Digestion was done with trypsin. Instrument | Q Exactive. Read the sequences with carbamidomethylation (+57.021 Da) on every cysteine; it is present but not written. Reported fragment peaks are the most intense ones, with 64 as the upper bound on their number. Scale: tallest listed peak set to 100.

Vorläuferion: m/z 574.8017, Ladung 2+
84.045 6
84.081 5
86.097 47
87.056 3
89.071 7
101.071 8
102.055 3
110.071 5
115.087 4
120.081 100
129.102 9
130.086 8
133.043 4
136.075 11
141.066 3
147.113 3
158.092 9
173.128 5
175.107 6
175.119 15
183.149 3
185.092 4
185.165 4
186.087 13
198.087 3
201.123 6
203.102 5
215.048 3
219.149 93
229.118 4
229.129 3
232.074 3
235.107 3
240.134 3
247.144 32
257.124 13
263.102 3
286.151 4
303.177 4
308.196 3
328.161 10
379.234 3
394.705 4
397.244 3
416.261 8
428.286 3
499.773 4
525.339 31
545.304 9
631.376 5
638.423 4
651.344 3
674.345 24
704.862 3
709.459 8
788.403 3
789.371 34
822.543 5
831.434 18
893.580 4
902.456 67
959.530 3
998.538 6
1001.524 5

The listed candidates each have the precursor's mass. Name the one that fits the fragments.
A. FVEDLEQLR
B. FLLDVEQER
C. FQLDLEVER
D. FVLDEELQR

Option: D; peptide: FVLDEELQR.

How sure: secure, 99%
Peak assignments: 84.045: E-H2O immonium; 86.097: L/I immonium; 101.071: Q immonium; 102.055: E immonium; 120.081: F immonium; 158.092: y(1)-NH3; 175.119: y(1); 201.123: internal LD-CO; 219.149: a(2); 229.118: internal LD; 247.144: b(2); 286.151: y(2)-NH3; 303.177: y(2); 416.261: y(3); 545.304: y(4); 674.345: y(5); 789.371: y(6); 902.456: y(7); 1001.524: y(8)